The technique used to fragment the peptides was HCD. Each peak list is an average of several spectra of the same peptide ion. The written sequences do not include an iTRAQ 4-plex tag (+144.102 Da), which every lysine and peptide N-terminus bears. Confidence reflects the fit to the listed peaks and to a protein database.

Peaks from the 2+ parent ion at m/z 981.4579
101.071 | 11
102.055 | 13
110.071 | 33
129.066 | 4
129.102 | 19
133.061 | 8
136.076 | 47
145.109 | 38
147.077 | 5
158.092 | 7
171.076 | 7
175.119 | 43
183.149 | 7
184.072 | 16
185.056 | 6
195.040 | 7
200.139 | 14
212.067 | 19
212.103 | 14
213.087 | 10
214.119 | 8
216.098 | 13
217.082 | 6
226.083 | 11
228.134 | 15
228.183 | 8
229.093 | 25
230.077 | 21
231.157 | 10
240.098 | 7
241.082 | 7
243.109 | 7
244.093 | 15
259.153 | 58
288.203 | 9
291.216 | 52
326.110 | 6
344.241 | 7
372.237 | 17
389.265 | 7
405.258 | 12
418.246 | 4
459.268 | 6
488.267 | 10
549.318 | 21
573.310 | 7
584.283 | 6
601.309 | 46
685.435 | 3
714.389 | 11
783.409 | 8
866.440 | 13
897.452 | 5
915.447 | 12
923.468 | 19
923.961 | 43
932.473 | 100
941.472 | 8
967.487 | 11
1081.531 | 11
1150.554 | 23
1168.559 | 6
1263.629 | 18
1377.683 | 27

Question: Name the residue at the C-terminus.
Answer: Arginine, i.e. R.

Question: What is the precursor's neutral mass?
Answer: 1960.901 Da. Working: subtract the proton mass 1.00728 from the m/z, then multiply by 2.

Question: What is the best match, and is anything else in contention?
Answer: NLDNIS[+79.9663]NTSTENFLR (high)

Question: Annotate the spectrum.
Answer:
y1: 175.119
y2: 288.203
y4: 549.318
y7: 866.440
y8: 967.487
y9: 1081.531
b1: 259.153
b2: 372.237
b4: 601.309
b5: 714.389
y1-NH3: 158.092
y3-NH3: 418.246
y10-H3PO4: 1150.554
y11-H3PO4: 1263.629
y12-H3PO4: 1377.683
b4-NH3: 584.283
b6-H3PO4: 783.409
b7-H3PO4: 897.452
a1: 231.157
a2: 344.241
a3: 459.268
a4: 573.310
prec-H3PO4(2+): 932.473
int NI-CO: 200.139
int NT: 216.098
int EN-H2O: 226.083
int NI: 228.134
int DN: 230.077
int EN: 244.093
Imm-E: 102.055
whole tag: 145.109

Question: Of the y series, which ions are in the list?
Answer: y1, y2, y4, y7, y8 and y9.

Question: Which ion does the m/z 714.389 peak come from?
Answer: The signal at m/z 714.389 corresponds to b5, namely the first 5 residues (NLDNI), charge 1+.

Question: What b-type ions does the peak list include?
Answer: b1, b2, b4 and b5.